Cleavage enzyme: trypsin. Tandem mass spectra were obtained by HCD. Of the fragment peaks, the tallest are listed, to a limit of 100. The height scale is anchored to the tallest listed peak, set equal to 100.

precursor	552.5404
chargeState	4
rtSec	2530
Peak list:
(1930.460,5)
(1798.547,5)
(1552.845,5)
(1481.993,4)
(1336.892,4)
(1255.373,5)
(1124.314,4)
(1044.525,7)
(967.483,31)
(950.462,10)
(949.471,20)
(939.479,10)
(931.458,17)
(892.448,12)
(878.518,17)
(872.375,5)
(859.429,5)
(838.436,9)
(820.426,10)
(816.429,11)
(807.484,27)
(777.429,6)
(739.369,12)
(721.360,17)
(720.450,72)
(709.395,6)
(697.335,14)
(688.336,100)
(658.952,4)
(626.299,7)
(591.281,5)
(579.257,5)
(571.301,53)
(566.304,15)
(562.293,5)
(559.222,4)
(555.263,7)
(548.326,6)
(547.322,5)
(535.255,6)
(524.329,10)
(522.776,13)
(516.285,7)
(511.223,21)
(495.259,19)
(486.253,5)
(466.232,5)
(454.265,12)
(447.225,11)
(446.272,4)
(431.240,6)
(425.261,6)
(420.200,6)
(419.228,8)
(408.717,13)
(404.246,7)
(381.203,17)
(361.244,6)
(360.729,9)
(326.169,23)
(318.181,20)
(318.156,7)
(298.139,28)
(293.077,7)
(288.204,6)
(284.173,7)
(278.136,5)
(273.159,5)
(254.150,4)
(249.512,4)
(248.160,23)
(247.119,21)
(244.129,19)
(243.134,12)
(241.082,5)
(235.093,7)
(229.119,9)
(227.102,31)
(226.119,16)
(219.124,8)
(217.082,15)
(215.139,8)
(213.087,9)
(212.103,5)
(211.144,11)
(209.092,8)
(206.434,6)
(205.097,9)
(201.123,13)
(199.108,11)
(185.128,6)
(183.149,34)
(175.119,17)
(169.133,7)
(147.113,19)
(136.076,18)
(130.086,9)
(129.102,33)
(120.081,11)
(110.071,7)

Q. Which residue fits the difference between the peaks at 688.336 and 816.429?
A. Spacing 128.093 -> lysine (K), residue mass 128.095.

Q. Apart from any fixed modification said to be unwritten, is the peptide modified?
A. No reportable modification.

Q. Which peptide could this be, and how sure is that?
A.
1. EENRPLVEVPLDKPGSSQGR (prob. 0.99)

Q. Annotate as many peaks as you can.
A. y1 at 175.119 | y4 at 447.225 | y6 at 591.281 | y7 at 688.336 | y8 at 816.429 | y8++ at 408.717 | y9 at 931.458 | y9++ at 466.232 | y10 at 1044.525 | y10++ at 522.776 | y11++ at 571.301 | y11+++ at 381.203 | b6 at 739.369 | b7 at 838.436 | b8 at 967.483 | y11-H2O++ at 562.293 | b2-H2O at 241.082 | b4-H2O at 511.223 | b6-H2O at 721.360 | b7-H2O at 820.426 | b8-H2O at 949.471 | b8-NH3 at 950.462 | int. EVP at 326.169 | int. PLDK at 454.265